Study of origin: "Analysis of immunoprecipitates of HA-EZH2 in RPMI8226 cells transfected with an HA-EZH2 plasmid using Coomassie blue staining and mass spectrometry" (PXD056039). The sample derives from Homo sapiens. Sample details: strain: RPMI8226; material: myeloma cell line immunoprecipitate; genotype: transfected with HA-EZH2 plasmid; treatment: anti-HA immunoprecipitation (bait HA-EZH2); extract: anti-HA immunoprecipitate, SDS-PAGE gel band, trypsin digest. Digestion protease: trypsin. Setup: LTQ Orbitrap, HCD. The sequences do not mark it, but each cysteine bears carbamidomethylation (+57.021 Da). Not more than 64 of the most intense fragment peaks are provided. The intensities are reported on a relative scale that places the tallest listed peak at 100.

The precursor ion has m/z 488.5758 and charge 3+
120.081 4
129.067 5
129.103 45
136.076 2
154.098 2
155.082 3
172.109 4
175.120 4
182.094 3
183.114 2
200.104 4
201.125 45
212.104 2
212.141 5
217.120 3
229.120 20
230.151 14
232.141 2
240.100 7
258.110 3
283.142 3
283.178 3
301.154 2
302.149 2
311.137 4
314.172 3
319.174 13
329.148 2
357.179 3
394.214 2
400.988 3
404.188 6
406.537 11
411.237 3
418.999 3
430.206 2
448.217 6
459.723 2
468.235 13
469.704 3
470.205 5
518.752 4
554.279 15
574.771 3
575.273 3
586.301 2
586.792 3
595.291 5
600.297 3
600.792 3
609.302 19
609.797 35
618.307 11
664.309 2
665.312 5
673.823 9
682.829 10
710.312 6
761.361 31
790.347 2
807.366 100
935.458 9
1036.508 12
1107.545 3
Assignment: VEQATKPS(+27.99)FESGR (0.90)
Mods: formylation on S8
Mass error: +0.2 ppm
Explained intensity: 71%
From protein: RNA-binding motif protein, X chromosome (RBMX, P38159)
Residues: 81-93
Taxon: Homo sapiens
Observed mass: 1462.706 Da
Marked peaks: F immonium = 120.08, int(QA-CO) = 172.11, y1 = 175.12, int(QA) = 200.10, a2 = 201.13, int(TK-H2O) = 212.14, b2 = 229.12, int(TK) = 230.15, y2 = 232.14, int(EQ-H2O) = 240.10, int(EQ) = 258.11, int(QAT-H2O) = 283.14, int(QAT) = 301.15, y3-NH3 = 302.15, int(EQA-H2O) = 311.14, y3 = 319.17, int(EQA) = 329.15, b3 = 357.18, y7++ = 404.19, y4-H2O = 430.21, y4 = 448.22, y8-NH3++ = 459.72, y8++ = 468.24, y10++ = 554.28, y5 = 595.29, y11-H2O++ = 609.30, y11-NH3++ = 609.80, y11++ = 618.31, y12-H2O++ = 673.82, y12++ = 682.83, y6 = 710.31, y7-NH3 = 790.35, y7 = 807.37, y8 = 935.46, y9 = 1036.51, y10 = 1107.55